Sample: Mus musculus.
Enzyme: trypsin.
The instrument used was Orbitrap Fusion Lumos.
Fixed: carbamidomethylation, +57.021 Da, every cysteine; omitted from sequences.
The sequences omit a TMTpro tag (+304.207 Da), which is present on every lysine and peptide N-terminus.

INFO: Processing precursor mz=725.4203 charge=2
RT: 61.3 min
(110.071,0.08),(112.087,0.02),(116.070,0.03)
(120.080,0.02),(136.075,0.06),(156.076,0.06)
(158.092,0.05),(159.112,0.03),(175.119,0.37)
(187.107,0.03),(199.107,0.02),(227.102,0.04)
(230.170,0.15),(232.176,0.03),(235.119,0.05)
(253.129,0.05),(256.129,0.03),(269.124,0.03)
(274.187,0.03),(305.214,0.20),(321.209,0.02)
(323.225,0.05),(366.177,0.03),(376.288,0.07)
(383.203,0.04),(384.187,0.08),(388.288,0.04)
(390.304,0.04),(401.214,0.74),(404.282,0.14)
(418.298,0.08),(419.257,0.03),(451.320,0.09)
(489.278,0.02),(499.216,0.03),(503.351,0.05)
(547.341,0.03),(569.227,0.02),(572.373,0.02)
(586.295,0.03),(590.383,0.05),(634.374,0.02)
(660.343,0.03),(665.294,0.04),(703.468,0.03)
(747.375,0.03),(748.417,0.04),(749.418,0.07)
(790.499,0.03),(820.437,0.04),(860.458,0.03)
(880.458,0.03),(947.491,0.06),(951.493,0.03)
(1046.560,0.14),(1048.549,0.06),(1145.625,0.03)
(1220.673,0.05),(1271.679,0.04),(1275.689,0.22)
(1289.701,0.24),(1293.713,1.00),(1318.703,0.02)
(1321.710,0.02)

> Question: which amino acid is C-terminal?
R, that is, arginine.

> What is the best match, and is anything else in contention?
VVSLSGNQSVR (firm, 99%)

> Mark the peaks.
y1 = 175.12, y2 = 274.19, y4 = 489.28, y6 = 660.34, y7 = 747.38, y8 = 860.46, y9 = 947.49, y10 = 1046.56, b1 = 404.28, b2 = 503.35, b3 = 590.38, b4 = 703.47, b5 = 790.50, y1-NH3 = 158.09, y5-NH3 = 586.30, b3-H2O = 572.37, a1 = 376.29, immonium R-NH3 = 112.09, tag ion = 305.21

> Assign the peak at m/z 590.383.
Assignment for m/z 590.383: b3, i.e. the first 3 residues (VVS), charge 1+.